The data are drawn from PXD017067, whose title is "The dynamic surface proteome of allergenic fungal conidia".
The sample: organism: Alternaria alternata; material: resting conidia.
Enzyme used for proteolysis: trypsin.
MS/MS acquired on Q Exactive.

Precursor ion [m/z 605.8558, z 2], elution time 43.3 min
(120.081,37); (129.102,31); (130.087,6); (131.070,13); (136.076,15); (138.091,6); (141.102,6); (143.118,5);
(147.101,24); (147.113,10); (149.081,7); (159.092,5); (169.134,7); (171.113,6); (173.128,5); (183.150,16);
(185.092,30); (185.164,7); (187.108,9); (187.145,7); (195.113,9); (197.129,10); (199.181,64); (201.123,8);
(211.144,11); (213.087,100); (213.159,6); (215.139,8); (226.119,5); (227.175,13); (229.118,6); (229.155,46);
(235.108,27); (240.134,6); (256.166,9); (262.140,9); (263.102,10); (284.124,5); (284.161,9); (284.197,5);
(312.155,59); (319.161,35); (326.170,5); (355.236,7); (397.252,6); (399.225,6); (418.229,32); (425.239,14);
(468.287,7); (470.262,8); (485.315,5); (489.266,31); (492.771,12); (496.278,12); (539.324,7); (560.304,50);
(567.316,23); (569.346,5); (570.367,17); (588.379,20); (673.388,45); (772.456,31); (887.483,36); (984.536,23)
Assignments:
ion	m/z
y1 +K	147.113
y2 +D	262.140
y3 +G	319.161
y4 +V	418.229
y5 +A	489.266
y6 +A	560.304
y7 +L	673.388
y8 +V	772.456
y9 +D	887.483
y10 +P	984.536
y10²⁺	492.771
b2 +LL	227.175
y1-H2O	129.102
y1-NH3	130.087
a2	199.181
internal LAA	256.166
internal VLA	284.197
internal PDV	312.155
internal LPD	326.170
internal VLAA	355.236
internal DVLA	399.225
internal LPDV	425.239
internal PDVLA	496.278
internal PDVLAA	567.316
Shortlist:
  LLPDVLAAVGDK [99%]
Mods: none | Elemental formula: C55H95N13O17 | Error: +0.1 ppm | Bonds covered: 10 of 11 | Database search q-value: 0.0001 | Observed mass: 1209.697 Da | Cleavage: one end was not made by the enzyme | Order not fixed by the main ion series: none